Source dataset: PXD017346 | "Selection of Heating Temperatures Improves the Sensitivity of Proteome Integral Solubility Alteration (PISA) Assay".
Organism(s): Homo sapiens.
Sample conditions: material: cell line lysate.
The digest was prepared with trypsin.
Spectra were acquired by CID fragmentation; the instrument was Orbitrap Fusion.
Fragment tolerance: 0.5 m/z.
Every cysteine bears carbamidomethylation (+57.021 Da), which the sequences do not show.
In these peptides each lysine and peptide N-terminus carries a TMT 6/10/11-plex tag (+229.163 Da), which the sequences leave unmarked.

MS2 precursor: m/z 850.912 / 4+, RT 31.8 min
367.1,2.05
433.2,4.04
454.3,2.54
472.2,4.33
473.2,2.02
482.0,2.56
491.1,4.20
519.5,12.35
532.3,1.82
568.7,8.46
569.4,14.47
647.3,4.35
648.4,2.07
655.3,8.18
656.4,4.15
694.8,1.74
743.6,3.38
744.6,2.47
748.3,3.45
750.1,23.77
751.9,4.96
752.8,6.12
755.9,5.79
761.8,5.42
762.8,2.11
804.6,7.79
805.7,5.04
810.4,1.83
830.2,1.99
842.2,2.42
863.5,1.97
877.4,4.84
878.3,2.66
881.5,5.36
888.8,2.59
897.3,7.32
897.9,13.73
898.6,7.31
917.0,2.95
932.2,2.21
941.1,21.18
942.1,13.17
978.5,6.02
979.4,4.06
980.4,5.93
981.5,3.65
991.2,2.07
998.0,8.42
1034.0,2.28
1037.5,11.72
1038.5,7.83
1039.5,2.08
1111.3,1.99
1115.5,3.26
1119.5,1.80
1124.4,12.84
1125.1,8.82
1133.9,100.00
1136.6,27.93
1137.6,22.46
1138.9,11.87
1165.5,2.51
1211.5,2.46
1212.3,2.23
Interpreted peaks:
m/z 433.2: y3 +EER
m/z 532.3: y4 +V
m/z 647.3: y5 +D
m/z 748.3: y6 +T
m/z 877.4: y7 +E
m/z 978.5: y8 +T
m/z 941.1: y17^2+
m/z 655.3: b5
m/z 881.5: b7 +PE
m/z 980.4: b8 +V
m/z 1037.5: b9 +G
m/z 519.5: b9^2+
m/z 1136.6: b10 +V
m/z 804.6: b15^2+
m/z 1212.3: b23^2+
m/z 1124.4: y21-H2O^2+ or y21-NH3^2+
m/z 648.4: y5 isotope
m/z 656.4: b5 isotope
m/z 878.3: y7 isotope
m/z 979.4: y8 isotope
m/z 981.5: b8 isotope
m/z 1038.5: b9 isotope
m/z 1137.6: b10 isotope
Proposed sequence: PGAAEPEVGVPSSLSPSSPSSSWTETDVEER
Confidence in the match: high, 99%
Formula: C142[13C]4H227N36[15N]O56; Calculated monoisotopic mass: 3399.6157 Da; Share of listed intensity explained: 38%; Bond coverage: 13 of 30; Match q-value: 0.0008; Residues the ladder does not order: P1-E5, P6-E7, P11-L14, P16-W23, E29-R31